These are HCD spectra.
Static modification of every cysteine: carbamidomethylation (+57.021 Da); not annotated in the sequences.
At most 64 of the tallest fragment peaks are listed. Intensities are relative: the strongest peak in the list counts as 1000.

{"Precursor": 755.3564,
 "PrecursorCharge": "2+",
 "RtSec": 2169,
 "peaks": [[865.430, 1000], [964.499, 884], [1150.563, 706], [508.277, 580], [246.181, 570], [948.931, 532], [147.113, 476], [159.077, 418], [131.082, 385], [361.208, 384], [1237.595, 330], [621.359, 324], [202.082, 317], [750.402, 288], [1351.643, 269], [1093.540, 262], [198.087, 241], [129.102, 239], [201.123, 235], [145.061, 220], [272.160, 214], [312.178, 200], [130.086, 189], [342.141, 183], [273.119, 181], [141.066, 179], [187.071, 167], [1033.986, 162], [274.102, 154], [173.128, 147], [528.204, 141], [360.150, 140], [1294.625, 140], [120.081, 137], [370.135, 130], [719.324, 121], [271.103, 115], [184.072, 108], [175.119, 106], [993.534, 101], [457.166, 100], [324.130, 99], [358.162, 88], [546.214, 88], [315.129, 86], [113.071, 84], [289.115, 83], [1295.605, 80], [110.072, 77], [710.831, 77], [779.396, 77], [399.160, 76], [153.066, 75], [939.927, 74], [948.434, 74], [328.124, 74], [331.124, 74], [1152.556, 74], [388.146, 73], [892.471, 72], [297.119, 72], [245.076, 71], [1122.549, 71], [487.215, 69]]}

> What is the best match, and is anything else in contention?
ASGGSGEVDELFDVK (confidence 99%)

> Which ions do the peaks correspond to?
| m/z | ion |
|---|---|
| 120.08 | Imm-F |
| 129.10 | y1-H2O+ |
| 130.09 | y1-NH3+ |
| 131.08 | a2+ |
| 141.07 | b2-H2O+ |
| 145.06 | internal SG |
| 147.11 | y1+ |
| 159.08 | b2+ |
| 184.07 | internal SGG-H2O |
| 187.07 | internal GE |
| 198.09 | b3-H2O+ |
| 202.08 | internal SGG |
| 245.08 | internal DE |
| 246.18 | y2+ |
| 273.12 | b4+ |
| 274.10 | internal SGE |
| 289.12 | internal SGGS |
| 331.12 | internal GSGE |
| 342.14 | b5-H2O+ |
| 358.16 | internal DEL |
| 360.15 | b5+ |
| 361.21 | y3+ |
| 399.16 | b6-H2O+ |
| 508.28 | y4+ |
| 528.20 | b7-H2O+ |
| 546.21 | b7+ |
| 621.36 | y5+ |
| 710.83 | y14-H2O++ |
| 750.40 | y6+ |
| 865.43 | y7+ |
| 964.50 | y8+ |
| 1093.54 | y9+ |
| 1150.56 | y10+ |
| 1237.60 | y11+ |
| 1294.63 | y12+ |
| 1351.64 | y13+ |

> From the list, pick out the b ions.
b2, b4, b5 and b7.